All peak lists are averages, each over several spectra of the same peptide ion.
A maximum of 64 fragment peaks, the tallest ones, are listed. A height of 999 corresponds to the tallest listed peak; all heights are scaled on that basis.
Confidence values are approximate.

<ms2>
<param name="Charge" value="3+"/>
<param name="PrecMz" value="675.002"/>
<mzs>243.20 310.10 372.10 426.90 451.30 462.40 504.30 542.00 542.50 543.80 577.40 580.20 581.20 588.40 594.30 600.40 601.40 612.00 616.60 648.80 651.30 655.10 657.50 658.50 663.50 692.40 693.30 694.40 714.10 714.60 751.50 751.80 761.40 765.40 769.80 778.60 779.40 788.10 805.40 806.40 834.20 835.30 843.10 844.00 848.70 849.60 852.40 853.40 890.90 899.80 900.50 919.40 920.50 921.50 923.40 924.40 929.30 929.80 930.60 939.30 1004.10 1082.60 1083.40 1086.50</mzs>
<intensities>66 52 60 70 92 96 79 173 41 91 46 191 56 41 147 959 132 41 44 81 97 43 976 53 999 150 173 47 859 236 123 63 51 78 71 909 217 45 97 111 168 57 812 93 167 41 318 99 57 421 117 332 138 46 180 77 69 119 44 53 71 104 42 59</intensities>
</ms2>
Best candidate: QPIEEILNYASNFGHYK (99%)
Modifications: none
Formula: C93H135N23O28
Theoretical neutral mass: 2021.9847 Da
Share of listed intensity explained: 67%
Cleavages seen: 12 of 16
Source protein: Intermembrane lipid transfer protein vps1302 (vps1302, O42926)
Protein's organism: Schizosaccharomyces pombe
Identified fragments: 310.10 = y2, 426.90 = y7^2+, 451.30 = b4-NH3, 462.40 = y8^2+, 504.30 = y4, 542.00 = b9-H2O^2+, 543.80 = y9^2+, 577.40 = b10-H2O^2+, 580.20 = b5-NH3, 581.20 = b5-NH3 isotope, 600.40 = y15^3+ or y10^2+, 651.30 = y5, 657.50 = y11^2+, 692.40 = b6-H2O, 693.30 = b6-NH3, 694.40 = b6-NH3 isotope, 714.10 = y12^2+, 751.50 = b13-H2O^2+, 765.40 = y6, 778.60 = y13^2+, 805.40 = b7-H2O, 806.40 = b7-NH3, 843.10 = y14^2+, 848.70 = b15-H2O^2+, 852.40 = y7, 853.40 = y7 isotope, 899.80 = y15^2+, 923.40 = y8, 924.40 = y8 isotope, 1082.60 = b9-H2O, 1083.40 = b9-H2O isotope, 1086.50 = y9

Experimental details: Organism: Schizosaccharomyces pombe. Precursors were fragmented using CID. Fragments were measured at unit resolution, so match them within 0.5 m/z.